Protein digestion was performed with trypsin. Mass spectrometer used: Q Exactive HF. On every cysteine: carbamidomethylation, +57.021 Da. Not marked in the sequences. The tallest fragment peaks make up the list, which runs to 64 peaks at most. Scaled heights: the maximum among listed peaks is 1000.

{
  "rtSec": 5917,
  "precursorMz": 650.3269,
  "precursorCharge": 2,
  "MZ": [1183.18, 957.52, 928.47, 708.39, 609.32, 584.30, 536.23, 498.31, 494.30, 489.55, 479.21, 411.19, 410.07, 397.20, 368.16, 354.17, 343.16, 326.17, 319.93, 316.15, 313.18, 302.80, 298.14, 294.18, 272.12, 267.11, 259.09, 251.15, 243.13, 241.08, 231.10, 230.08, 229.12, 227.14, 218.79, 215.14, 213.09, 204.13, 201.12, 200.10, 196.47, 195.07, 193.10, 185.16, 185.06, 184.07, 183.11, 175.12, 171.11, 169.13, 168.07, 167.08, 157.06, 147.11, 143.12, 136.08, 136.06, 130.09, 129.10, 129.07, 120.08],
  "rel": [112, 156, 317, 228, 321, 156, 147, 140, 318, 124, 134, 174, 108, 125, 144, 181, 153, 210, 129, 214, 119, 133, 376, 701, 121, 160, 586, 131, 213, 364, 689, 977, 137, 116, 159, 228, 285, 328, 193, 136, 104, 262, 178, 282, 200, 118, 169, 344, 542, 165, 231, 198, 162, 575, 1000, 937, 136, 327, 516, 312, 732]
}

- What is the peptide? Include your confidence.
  {"EEIGYVDTVFK": "99%"}

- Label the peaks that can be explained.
  147.11 y_1, 294.18 y_2, 494.30 y_4, 609.32 y_5, 708.39 y_6, 928.47 y_8, 259.09 b_2, 129.10 y_1-H2O, 130.09 y_1-NH3, 241.08 b_2-H2O, 354.17 b_3-H2O, 411.19 b_4-H2O, 231.10 a_2, 298.14 internal VDT-H2O, 316.15 internal VDT, 479.21 internal YVDT, 120.08 Imm-F, 136.08 Imm-Y

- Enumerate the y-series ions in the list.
  y1, y2, y4, y5, y6 and y8.

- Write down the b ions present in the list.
  b2.

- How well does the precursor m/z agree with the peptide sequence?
  The computed m/z is 650.3270; the error is therefore -0.1 ppm.

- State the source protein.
  Protein CreA (creA, B4EY54, Proteus mirabilis), residues 23 to 33.